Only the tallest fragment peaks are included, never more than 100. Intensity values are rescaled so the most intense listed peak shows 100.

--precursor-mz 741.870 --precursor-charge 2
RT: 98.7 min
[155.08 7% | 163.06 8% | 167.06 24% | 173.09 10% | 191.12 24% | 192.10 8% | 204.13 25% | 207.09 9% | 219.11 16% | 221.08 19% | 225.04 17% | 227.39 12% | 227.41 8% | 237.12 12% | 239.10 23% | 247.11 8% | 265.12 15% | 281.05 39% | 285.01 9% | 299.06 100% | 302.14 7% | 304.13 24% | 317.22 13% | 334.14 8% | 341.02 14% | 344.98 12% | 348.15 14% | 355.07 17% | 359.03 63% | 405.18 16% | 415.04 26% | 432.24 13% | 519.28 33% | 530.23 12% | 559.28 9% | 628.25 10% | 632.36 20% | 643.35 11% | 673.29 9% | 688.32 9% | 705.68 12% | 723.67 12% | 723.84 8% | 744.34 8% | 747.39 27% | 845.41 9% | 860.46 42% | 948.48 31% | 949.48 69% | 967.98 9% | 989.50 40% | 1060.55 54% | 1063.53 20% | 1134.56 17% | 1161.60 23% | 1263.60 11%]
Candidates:
1. ASYTAELDLSDIGK 99%
Modifications: none
Protein's organism: Streptococcus pneumoniae
Neutral mass: 1481.725 Da
Order taken from the database: A1-Y3, G13-K14
Assigned peaks:
m/z 204.13: y2
m/z 302.14: int. TAE
m/z 304.13: b3-H2O
m/z 317.22: y3
m/z 405.18: b4-H2O
m/z 432.24: y4
m/z 519.28: y5
m/z 632.36: y6
m/z 747.39: y7
m/z 860.46: y8
m/z 989.50: y9
m/z 1060.55: y10
m/z 1161.60: y11

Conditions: Species: Streptococcus pneumoniae D39. The sample: strain: D39; material: cell lysate; medium: C+Y medium; time: exponential phase (OD600 0.2); extract: GFP-Trap pull-down. The proteins were cleaved with trypsin. Spectra from Orbitrap Exploris 480.